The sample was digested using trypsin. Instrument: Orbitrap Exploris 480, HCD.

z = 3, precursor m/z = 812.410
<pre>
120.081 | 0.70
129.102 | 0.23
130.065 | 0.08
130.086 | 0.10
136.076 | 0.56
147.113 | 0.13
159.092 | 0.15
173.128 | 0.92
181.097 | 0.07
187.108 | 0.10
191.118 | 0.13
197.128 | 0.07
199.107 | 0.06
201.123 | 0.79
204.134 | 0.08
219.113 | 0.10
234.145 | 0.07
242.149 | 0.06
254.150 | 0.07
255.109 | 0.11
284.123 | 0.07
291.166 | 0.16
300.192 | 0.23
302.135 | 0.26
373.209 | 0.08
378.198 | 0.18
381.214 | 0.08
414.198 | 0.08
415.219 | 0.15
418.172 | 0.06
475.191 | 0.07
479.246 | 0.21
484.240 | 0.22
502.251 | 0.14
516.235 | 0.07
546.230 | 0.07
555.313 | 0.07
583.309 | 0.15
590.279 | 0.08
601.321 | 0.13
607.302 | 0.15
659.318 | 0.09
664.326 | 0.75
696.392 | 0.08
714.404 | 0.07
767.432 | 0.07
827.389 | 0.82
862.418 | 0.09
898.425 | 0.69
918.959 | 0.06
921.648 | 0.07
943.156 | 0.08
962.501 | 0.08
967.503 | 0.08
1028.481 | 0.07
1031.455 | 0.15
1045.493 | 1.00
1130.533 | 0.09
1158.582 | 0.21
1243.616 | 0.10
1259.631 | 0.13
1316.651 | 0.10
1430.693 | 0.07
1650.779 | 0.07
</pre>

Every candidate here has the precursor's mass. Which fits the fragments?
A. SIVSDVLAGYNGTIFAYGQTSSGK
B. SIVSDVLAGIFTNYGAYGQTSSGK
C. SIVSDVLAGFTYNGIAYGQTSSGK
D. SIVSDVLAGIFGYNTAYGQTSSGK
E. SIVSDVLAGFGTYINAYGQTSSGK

Option: A; peptide: SIVSDVLAGYNGTIFAYGQTSSGK.

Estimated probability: 0.98
Fragment matches: 147.113 [y(1)], 204.134 [y(2)], 291.166 [y(3)], 378.198 [y(4)], 479.246 [y(5)], 607.302 [y(6)], 664.326 [y(7)], 827.389 [y(8)], 414.198 [y(8)++], 898.425 [y(9)], 1045.493 [y(10)], 1158.582 [y(11)], 1259.631 [y(12)], 1316.651 [y(13)], 1430.693 [y(14)], 1650.779 [y(16)], 201.123 [b(2)], 300.192 [b(3)], 502.251 [b(5)], 601.321 [b(6)], 714.404 [b(7)], 129.102 [y(1)-H2O], 130.086 [y(1)-NH3], 187.108 [y(2)-NH3], 590.279 [y(6)-NH3], 484.240 [b(5)-H2O], 583.309 [b(6)-H2O], 696.392 [b(7)-H2O], 767.432 [b(8)-H2O], 173.128 [a(2)], 191.118 [FA-CO internal], 219.113 [FA internal], 242.149 [LAG internal], 284.123 [VSD-H2O internal], 302.135 [VSD internal], 415.219 [IVSD internal], 120.081 [Imm-F], 136.076 [Imm-Y]